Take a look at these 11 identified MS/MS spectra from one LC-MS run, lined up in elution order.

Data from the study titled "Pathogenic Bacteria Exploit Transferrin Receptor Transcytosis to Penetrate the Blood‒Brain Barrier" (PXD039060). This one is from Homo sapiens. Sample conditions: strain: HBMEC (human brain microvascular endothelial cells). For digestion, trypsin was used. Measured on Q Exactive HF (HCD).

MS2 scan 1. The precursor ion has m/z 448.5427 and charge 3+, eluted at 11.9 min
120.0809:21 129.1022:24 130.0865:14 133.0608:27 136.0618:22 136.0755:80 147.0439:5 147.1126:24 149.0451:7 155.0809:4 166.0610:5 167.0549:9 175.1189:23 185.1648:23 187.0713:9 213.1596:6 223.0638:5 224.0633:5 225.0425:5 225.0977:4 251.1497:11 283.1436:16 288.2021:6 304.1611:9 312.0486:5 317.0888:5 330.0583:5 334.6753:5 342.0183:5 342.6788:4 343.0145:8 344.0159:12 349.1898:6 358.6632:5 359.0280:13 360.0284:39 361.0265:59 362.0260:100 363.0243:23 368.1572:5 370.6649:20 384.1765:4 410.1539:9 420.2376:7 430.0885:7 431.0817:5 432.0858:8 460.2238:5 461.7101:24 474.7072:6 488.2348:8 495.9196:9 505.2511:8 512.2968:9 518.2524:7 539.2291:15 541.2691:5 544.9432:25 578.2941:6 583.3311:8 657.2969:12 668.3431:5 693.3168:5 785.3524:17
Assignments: 147.1126 -> y1+ +K | 349.1898 -> y3+ +AM | 578.2941 -> y5+ +TQ | 693.3168 -> y6+ +D | 488.2348 -> b4+ | 129.1022 -> y1-H2O+ | 130.0865 -> y1-NH3+ | 460.2238 -> y4-NH3+ | 136.0755 -> imm(Y)
Candidates:
  KTEEYDTQAMK 98%

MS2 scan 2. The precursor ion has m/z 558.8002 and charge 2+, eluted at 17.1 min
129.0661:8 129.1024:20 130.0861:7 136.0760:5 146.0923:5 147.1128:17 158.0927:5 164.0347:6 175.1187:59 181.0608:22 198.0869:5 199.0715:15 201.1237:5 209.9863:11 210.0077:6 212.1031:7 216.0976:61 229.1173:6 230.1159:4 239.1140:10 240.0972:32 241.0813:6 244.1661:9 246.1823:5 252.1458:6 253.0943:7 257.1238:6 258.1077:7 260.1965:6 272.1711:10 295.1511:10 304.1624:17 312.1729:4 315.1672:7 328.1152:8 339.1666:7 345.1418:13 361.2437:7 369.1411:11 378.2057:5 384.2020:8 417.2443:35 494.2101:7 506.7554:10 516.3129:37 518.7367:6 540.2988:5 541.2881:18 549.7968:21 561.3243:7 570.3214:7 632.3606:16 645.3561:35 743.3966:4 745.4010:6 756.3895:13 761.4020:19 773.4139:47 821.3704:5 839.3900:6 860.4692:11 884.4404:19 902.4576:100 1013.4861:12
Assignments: 147.1128 -> y1+ +K | 260.1965 -> y2+ +I | 361.2437 -> y3+ +T | 561.3243 -> y5+ +AE | 632.3606 -> y6+ +A | 761.4020 -> y7+ +E | 860.4692 -> y8+ +V | 257.1238 -> b2+ +QQ | 129.1024 -> y1-H2O+ | 130.0861 -> y1-NH3+ | 743.3966 -> y7-H2O+ | 239.1140 -> b2-H2O+ | 240.0972 -> b2-NH3+ | 339.1666 -> b3-NH3+ | 839.3900 -> b8-H2O+ | 549.7968 -> precursor-H2O++
Candidates:
  QQVEAAETIK 99%

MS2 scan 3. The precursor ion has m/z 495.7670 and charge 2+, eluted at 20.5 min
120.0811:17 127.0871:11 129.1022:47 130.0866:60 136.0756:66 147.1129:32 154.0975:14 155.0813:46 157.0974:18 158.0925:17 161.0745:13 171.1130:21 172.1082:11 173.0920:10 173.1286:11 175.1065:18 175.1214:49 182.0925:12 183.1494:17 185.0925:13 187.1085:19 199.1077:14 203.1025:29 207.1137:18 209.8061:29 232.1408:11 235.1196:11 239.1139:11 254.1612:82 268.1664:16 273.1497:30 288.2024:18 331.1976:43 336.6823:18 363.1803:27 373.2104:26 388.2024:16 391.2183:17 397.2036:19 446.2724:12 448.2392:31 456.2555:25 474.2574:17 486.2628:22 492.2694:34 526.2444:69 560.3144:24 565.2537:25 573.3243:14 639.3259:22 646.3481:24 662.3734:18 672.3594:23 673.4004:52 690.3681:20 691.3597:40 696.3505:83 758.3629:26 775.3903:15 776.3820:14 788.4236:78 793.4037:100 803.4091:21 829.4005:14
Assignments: 175.1214 -> y1+ +R | 288.2024 -> y2+ +I | 673.4004 -> y6+ | 788.4236 -> y7+ +D | 203.1025 -> b2+ +TT | 158.0925 -> y1-NH3+ | 185.0925 -> b2-H2O+ | 175.1065 -> a2+
Candidates:
  TTDGSLQIR 98%

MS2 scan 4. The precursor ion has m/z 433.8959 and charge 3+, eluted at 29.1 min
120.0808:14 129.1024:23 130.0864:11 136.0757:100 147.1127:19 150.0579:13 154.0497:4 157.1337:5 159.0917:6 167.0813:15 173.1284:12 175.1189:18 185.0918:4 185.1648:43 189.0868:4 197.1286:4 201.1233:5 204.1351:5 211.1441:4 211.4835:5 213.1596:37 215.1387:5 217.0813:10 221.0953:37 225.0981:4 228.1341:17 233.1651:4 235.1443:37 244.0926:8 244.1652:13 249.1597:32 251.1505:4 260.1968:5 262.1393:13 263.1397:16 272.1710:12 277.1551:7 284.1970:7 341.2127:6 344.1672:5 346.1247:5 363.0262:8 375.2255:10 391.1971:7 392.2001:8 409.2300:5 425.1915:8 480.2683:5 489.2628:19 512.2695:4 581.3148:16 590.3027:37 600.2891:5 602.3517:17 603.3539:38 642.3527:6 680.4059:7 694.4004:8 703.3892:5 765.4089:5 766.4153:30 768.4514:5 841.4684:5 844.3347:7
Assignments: 175.1189 -> y1+ +R | 272.1710 -> y2+ +P | 409.2300 -> y3+ +H | 480.2683 -> y4+ +A | 581.3148 -> y5+ +T | 694.4004 -> y6+ +L | 841.4684 -> y7+ +F | 201.1233 -> b2+ +LS | 392.2001 -> y3-NH3+ | 173.1284 -> a2+ | 120.0808 -> imm(F)
Candidates:
  LSEEFLTAHPR 90%

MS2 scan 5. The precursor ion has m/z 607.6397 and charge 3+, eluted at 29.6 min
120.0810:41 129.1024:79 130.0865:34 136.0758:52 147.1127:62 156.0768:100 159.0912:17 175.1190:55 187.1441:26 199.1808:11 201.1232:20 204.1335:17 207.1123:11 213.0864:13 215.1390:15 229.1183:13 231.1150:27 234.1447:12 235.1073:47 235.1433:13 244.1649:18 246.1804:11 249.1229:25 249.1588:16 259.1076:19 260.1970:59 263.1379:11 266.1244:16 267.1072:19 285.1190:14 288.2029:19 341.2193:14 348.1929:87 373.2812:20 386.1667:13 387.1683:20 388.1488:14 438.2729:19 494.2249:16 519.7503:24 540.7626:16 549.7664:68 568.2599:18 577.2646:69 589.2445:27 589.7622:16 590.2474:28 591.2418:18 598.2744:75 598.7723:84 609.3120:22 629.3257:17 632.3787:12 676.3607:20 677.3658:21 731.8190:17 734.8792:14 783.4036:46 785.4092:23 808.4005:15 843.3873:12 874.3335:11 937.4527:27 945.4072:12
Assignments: 147.1127 -> y1+ +K | 244.1649 -> y2+ +P | 341.2193 -> y3+ +P | 438.2729 -> y4+ +P | 632.3787 -> y6+ +PP | 945.4072 -> b8+ | 129.1024 -> y1-H2O+ | 130.0865 -> y1-NH3+
Candidates:
  HHLDPDTELMPPPPPK 90%

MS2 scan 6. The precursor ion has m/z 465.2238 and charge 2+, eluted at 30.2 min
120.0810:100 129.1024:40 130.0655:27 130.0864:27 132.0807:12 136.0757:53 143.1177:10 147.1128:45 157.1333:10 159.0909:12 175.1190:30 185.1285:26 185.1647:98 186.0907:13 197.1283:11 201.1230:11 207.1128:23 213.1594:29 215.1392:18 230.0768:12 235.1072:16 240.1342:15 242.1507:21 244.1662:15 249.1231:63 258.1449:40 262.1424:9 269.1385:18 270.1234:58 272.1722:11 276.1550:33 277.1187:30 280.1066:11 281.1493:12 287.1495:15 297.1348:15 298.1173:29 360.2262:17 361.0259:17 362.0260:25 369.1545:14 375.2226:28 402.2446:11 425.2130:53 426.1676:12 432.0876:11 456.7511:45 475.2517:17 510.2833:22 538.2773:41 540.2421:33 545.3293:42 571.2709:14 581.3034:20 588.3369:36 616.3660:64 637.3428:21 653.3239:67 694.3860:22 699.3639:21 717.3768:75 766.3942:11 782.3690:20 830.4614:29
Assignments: 147.1128 -> y1+ +K | 276.1550 -> y2+ +E | 375.2226 -> y3+ +V | 298.1173 -> b2+ +[-17.0265]-QW | 129.1024 -> y1-H2O+ | 130.0864 -> y1-NH3+ | 258.1449 -> y2-H2O+ | 280.1066 -> b2-H2O+ | 270.1234 -> a2+ | 159.0909 -> imm(W)
Candidates:
  [-17.0265]-QWQEVEK 95%

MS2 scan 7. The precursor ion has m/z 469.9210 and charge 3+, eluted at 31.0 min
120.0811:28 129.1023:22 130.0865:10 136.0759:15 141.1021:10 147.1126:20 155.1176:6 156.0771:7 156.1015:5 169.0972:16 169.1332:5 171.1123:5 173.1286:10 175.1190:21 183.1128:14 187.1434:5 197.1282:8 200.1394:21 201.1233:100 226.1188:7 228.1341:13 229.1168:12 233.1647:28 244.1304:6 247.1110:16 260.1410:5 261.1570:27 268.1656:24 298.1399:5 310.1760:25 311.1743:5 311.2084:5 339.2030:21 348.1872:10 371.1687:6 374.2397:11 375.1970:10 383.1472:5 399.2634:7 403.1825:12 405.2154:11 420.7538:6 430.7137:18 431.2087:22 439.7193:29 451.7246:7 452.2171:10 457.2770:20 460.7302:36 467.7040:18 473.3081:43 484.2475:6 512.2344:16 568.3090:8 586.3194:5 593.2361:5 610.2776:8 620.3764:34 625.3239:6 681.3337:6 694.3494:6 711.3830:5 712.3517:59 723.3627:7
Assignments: 147.1126 -> y1+ +K | 261.1570 -> y2+ +N | 457.2770 -> y4+ +PV | 586.3194 -> y5+ +E | 228.1341 -> b2+ +LN | 610.2776 -> b5+ +MHN | 723.3627 -> b6+ +L | 129.1023 -> y1-H2O+ | 130.0865 -> y1-NH3+ | 244.1304 -> y2-NH3+ | 568.3090 -> y5-H2O+ | 200.1394 -> a2+
Candidates:
  LNMHNLVEPVNK 90%

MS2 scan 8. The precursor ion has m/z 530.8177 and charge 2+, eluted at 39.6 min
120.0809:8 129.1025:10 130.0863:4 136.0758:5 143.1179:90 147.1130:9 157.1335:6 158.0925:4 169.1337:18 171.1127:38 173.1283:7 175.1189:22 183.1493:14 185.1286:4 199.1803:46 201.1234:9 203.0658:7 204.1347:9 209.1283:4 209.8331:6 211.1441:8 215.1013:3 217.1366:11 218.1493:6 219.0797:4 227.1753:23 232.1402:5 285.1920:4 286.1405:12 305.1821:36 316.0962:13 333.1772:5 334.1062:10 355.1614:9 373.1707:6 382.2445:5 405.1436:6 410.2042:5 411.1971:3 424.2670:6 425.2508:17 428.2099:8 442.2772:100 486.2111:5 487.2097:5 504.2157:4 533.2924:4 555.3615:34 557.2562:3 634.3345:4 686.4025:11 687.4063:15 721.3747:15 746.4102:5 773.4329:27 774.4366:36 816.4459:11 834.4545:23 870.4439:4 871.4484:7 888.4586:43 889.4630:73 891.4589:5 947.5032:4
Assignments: 147.1130 -> y1+ +K | 218.1493 -> y2+ +A | 333.1772 -> y3+ +D | 533.2924 -> y5+ +SL | 634.3345 -> y6+ +T | 721.3747 -> y7+ +S | 834.4545 -> y8+ +L | 227.1753 -> b2+ +LL | 129.1025 -> y1-H2O+ | 130.0863 -> y1-NH3+ | 201.1234 -> y2-NH3+ | 816.4459 -> y8-H2O+ | 199.1803 -> a2+
Candidates:
  LLLSTSLDAK 99%

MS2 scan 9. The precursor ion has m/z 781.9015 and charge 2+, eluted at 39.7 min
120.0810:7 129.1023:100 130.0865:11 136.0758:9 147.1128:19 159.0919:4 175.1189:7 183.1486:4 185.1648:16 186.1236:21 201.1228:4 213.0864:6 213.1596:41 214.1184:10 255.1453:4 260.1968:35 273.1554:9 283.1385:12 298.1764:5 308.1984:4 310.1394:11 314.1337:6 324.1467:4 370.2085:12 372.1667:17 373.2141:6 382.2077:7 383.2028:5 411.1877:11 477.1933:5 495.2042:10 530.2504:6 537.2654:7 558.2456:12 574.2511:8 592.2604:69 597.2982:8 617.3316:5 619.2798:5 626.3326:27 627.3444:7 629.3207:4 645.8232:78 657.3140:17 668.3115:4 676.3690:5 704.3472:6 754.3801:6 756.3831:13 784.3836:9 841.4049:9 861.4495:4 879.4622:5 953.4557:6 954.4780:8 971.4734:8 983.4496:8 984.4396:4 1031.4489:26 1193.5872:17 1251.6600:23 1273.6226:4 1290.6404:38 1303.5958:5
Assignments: 147.1128 -> y1+ +K | 260.1968 -> y2+ +L | 754.3801 -> y6+ | 983.4496 -> y8+ +ND | 1193.5872 -> y10+ +PI | 597.2982 -> y10++ | 1290.6404 -> y11+ +P | 645.8232 -> y11++ | 273.1554 -> b3+ +SGK | 370.2085 -> b4+ +P | 1303.5958 -> b12+ | 129.1023 -> y1-H2O+ | 130.0865 -> y1-NH3+ | 1273.6226 -> y11-NH3+ | 255.1453 -> b3-H2O+ | 308.1984 -> internal PPI | 537.2654 -> internal PPIND | 668.3115 -> internal PPINDM | 120.0810 -> imm(F)
Candidates:
  SGKPPINDMFTDLK 90%

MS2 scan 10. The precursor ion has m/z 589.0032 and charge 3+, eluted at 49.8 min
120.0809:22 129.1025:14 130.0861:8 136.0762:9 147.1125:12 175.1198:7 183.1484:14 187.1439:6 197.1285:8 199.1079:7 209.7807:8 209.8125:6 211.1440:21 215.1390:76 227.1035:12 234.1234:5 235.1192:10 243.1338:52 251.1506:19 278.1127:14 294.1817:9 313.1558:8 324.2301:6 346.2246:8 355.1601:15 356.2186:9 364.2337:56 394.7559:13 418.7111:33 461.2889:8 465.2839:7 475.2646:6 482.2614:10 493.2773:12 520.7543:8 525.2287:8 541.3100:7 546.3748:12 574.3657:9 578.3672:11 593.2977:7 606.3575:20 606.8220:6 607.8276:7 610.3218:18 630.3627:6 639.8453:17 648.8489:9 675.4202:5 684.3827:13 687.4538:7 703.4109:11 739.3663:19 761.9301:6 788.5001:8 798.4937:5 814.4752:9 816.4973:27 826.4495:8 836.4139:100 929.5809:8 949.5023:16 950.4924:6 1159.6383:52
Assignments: 147.1125 -> y1+ +K | 294.1817 -> y2+ +F | 482.2614 -> y4+ +ST | 610.3218 -> y5+ +Q | 739.3663 -> y6+ +E | 836.4139 -> y7+ +P | 418.7111 -> y7++ | 949.5023 -> y8+ +I | 1159.6383 -> y10+ +PI | 648.8489 -> y11++ +H | 761.9301 -> y13++ +LL | 826.4495 -> y14++ +E | 243.1338 -> b2+ +LE | 356.2186 -> b3+ +L | 606.3575 -> b5+ +LH | 703.4109 -> b6+ +P | 816.4973 -> b7+ +I | 929.5809 -> b8+ +I | 129.1025 -> y1-H2O+ | 130.0861 -> y1-NH3+ | 593.2977 -> y5-NH3+ | 639.8453 -> y11-H2O++ | 798.4937 -> b7-H2O+ | 215.1390 -> a2+ | 578.3672 -> a5+ | 675.4202 -> a6+ | 788.5001 -> a7+ | 183.1484 -> internal PI-CO | 199.1079 -> internal PE-CO | 211.1440 -> internal PI | 227.1035 -> internal PE | 235.1192 -> internal HP | 251.1506 -> internal LH | 324.2301 -> internal PII | 355.1601 -> internal PEQ | 364.2337 -> internal LLH | 461.2889 -> internal LLHP | 493.2773 -> internal ELLH | 120.0809 -> imm(F)
Candidates:
  LELLHPIIPEQSTFK 99%

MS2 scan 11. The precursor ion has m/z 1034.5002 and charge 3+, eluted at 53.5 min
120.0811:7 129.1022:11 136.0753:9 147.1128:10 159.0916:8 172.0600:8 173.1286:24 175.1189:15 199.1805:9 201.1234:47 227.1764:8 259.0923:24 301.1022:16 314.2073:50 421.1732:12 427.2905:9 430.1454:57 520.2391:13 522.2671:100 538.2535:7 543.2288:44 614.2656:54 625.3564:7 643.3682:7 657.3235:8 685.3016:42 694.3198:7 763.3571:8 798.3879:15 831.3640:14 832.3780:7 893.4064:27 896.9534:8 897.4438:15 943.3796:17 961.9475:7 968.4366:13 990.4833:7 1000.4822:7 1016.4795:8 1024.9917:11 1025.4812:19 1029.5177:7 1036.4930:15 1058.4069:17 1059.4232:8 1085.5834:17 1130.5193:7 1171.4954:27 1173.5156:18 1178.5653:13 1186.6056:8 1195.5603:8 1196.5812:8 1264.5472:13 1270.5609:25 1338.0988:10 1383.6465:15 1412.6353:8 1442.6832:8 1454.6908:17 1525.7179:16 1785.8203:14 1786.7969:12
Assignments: 175.1189 -> y1+ +R | 522.2671 -> y4+ +PSY | 694.3198 -> y6+ +GD | 831.3640 -> y7+ +H | 968.4366 -> y8+ +H | 1178.5653 -> y10+ +PI | 1442.6832 -> y12+ +TY | 1785.8203 -> y15+ +PMD | 893.4064 -> y15++ | 1173.5156 -> y20++ | 1338.0988 -> y23++ +TDI | 201.1234 -> b2+ +SL | 314.2073 -> b3+ +L | 427.2905 -> b4+ +L | 643.3682 -> b6+ +TD | 625.3564 -> b6-H2O+ | 173.1286 -> a2+ | 136.0753 -> imm(Y)
Candidates:
  SLLLTDISMENVPMDTYPIHHGDPSYR 99%